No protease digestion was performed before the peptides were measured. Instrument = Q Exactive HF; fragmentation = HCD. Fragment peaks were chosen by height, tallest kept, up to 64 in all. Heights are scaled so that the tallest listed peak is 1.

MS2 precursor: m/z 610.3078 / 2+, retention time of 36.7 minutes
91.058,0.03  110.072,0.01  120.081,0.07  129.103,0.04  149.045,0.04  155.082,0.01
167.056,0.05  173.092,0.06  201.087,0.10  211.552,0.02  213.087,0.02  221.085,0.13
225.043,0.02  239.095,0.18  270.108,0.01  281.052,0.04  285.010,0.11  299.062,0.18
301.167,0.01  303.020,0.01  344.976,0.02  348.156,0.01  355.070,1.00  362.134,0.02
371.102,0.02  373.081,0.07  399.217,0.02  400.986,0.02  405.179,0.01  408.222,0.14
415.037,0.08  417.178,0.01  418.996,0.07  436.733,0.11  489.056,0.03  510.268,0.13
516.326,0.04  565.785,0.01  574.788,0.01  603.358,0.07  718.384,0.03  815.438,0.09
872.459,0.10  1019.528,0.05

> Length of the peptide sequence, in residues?
Number of residues: 12.

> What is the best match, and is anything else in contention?
AEFGPDSGGRVK (confidence 99%)

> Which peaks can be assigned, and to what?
[(516.326, "y5"), (603.358, "y6"), (718.384, "y7"), (815.438, "y8"), (408.222, "y8 2+"), (872.459, "y9"), (436.733, "y9 2+"), (1019.528, "y10"), (510.268, "y10 2+"), (574.788, "y11 2+"), (201.087, "b2"), (348.156, "b3"), (405.179, "b4"), (129.103, "y1-H2O"), (399.217, "y8-H2O 2+"), (565.785, "y11-H2O 2+"), (173.092, "a2"), (270.108, "GPD internal"), (417.178, "FGPD internal"), (120.081, "F immonium")]

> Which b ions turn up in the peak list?
b2, b3 and b4.

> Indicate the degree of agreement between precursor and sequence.
The calculated m/z is 610.3069, so the error is +1.4 ppm.

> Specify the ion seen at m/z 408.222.
m/z 408.222 is due to y8 2+, that is, the last 8 residues (PDSGGRVK), charge 2+.

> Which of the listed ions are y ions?
y5, y6, y7, y8, y9, y10 and y11.